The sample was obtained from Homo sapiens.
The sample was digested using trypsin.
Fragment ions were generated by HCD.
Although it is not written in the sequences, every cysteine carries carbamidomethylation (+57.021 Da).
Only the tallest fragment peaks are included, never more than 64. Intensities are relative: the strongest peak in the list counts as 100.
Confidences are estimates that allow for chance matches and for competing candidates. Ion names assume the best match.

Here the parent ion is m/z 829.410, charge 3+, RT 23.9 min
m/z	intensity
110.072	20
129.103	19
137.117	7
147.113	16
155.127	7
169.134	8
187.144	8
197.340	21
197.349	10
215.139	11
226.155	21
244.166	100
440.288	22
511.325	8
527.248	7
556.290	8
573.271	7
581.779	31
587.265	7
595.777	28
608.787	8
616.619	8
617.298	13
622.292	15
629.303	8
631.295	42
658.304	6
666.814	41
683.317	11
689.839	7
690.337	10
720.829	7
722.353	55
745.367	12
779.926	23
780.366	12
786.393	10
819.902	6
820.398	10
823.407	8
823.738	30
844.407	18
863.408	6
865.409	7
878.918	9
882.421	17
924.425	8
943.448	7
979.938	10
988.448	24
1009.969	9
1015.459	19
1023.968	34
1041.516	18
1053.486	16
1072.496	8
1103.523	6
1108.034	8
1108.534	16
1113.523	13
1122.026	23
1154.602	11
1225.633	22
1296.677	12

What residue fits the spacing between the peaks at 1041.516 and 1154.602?
The peaks are 113.086 apart, matching leucine or isoleucine (L/I) with residue mass 113.084.

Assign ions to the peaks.
y1 147.113, y2 244.166, y4 440.288, y5 511.325, y9 1041.516, y10 1154.602, y11 1225.633, y12 1296.677, y21^3 786.393, b6 745.367, b7 882.421, b9 1053.486, b9^2 527.248, b10^2 595.777, b11^2 631.295, b12^2 666.814, b15^2 844.407, b16^2 924.425, b17^2 988.448, b18^2 1023.968, b19^2 1072.496, b20^2 1122.026, y1-18 129.103, y2-18 226.155, b10-17^2 587.265, b11-18^2 622.292, b12-17^2 658.304, b17-17^2 979.938, b18-17^2 1015.459, b20-17^2 1113.523, prec-18^3 823.407, prec-17^3 823.738, immonium H 110.072

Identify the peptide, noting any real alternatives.
ERQSPFHGNHAAINQCQAPVPK
Assignment confidence: 98%